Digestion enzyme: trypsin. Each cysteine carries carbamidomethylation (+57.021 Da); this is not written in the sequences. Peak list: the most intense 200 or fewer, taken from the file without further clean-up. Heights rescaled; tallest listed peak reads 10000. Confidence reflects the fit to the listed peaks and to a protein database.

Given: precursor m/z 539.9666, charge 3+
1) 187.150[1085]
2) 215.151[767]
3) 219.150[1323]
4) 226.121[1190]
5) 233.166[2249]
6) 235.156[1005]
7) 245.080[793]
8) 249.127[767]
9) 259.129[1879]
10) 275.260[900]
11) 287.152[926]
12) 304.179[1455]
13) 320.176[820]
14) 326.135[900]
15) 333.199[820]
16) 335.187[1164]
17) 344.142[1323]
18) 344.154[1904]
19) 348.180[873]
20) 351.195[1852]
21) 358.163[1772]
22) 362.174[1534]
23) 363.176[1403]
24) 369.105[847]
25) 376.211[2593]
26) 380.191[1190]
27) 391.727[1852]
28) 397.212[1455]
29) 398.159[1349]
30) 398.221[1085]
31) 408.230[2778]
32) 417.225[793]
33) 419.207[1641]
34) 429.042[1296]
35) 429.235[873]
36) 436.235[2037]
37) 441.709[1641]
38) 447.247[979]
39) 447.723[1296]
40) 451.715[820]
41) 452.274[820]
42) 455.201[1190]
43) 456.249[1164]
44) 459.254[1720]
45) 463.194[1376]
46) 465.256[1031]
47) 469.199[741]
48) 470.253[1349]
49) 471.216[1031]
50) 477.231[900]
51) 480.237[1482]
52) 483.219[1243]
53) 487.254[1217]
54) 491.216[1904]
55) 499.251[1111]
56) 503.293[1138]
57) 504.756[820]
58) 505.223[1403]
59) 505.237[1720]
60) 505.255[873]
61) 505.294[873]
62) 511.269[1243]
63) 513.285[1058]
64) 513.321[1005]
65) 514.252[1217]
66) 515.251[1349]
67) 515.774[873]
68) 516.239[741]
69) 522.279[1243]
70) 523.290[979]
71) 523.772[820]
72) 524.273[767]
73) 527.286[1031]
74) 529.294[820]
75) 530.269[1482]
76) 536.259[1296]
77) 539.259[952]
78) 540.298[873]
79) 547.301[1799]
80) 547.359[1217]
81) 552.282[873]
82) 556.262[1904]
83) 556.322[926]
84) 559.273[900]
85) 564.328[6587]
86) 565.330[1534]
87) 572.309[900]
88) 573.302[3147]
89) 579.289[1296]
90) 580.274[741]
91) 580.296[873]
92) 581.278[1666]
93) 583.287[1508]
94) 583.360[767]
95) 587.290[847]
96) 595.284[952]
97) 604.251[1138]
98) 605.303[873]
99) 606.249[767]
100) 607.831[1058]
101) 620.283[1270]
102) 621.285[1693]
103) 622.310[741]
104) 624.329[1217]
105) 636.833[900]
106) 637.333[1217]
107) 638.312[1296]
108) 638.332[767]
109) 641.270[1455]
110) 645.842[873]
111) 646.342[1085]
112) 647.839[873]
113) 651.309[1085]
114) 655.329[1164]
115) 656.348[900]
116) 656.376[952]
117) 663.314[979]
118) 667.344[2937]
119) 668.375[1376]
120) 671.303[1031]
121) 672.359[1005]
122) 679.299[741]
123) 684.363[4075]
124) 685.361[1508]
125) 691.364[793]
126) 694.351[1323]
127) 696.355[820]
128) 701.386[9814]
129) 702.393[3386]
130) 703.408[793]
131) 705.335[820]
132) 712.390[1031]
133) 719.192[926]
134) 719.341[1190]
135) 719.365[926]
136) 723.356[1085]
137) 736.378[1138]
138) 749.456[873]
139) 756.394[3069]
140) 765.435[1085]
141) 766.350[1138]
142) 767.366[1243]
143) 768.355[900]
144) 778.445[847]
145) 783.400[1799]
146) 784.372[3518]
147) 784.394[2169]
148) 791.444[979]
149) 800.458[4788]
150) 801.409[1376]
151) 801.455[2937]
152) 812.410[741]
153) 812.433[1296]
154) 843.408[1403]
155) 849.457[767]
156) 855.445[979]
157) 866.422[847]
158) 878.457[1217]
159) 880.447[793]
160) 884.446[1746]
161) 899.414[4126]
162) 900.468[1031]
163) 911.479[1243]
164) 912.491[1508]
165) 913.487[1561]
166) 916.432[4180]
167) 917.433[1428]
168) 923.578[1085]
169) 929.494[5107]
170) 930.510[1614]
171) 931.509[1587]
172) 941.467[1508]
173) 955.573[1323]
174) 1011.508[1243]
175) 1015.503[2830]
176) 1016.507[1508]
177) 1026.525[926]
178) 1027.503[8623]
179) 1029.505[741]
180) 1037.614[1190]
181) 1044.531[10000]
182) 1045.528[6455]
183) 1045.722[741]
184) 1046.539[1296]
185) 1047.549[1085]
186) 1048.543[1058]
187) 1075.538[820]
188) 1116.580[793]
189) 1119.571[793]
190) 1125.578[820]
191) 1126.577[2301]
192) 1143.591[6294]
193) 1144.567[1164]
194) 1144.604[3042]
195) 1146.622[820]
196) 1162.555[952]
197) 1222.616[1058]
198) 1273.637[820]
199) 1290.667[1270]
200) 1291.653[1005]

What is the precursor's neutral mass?
The calculation (m/z − 1.00728) × 3 returns 1616.878 Da.

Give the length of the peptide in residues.
13 residues.

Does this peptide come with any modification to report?
None.

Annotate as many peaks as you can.
408.23 y3 +FNK; 564.33 y4 +R; 701.39 y5 +H; 351.20 y5^2; 800.46 y6 +V; 929.49 y7 +E; 465.26 y7^2; 1044.53 y8 +D; 1143.59 y9 +V; 572.31 y9^2; 1290.67 y10 +F; 645.84 y10^2; 736.38 b12^2; 547.30 y4-NH3; 684.36 y5-NH3; 911.48 y7-H2O; 456.25 y7-H2O^2; 1026.53 y8-H2O; 1027.50 y8-NH3; 514.25 y8-NH3^2; 1125.58 y9-H2O; 1126.58 y9-NH3; 1273.64 y10-NH3; 636.83 y10-H2O^2; 637.33 y10-NH3^2; 362.17 int. FVD; 491.22 int. FVDE; 522.28 int. EVHR; 565.33 y4 13C; 646.34 y10^2 13C; 685.36 y5-NH3 13C; 702.39 y5 13C; 801.46 y6 13C; 1045.53 y8 13C; 1046.54 y8 13C2; 1047.55 y8 13C3; 1144.60 y9 13C

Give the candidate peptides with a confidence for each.
TILFVDEVHRFNK
Certainty: 99%
Other candidates: none in contention

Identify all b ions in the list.
b12.

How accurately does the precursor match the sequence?
Since the calculated m/z is 539.9631, the error works out to +6.5 ppm.

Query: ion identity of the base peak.
m/z 1044.531 = y8; the last 8 residues (DEVHRFNK), charge 1+.